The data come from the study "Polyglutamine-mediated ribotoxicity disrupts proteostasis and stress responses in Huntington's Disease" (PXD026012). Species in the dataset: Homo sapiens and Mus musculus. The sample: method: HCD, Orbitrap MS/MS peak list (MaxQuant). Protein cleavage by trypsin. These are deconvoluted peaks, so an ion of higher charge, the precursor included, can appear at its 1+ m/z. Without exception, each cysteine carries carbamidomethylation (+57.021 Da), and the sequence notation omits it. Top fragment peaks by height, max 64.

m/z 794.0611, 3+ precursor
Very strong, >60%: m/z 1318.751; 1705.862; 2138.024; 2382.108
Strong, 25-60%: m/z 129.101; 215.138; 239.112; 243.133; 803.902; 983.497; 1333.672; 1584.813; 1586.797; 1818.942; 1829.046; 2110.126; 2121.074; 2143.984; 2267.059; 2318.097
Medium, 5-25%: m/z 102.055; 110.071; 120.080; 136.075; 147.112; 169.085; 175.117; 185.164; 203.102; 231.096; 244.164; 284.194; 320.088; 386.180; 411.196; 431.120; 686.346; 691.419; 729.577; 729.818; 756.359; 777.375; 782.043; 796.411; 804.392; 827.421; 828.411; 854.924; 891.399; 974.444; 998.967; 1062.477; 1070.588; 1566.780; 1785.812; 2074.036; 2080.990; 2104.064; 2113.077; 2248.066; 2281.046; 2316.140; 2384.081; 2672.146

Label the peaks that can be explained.
147.11 y1 +K | 1070.59 y9 | 803.90 y14++ | 1705.86 y15 +V | 1818.94 y16 +I | 983.50 y17++ +M(ox) | 2080.99 y18 +D | 2138.02 y19 +G | 2267.06 y20 +E | 243.13 b2 +IE | 129.10 y1-H2O | 2074.04 y19-CH4SO | 756.36 b7-H2O | 215.14 a2 | 320.09 internal-GDM(ox) | 102.06 Imm-E | 110.07 Imm-H | 136.08 Imm-Y

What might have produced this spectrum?
IEGDM(ox)IVCAAYAHELPKYGVK
P(correct): 99%

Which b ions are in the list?
b2.

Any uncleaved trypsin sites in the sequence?
missed=1; after K17.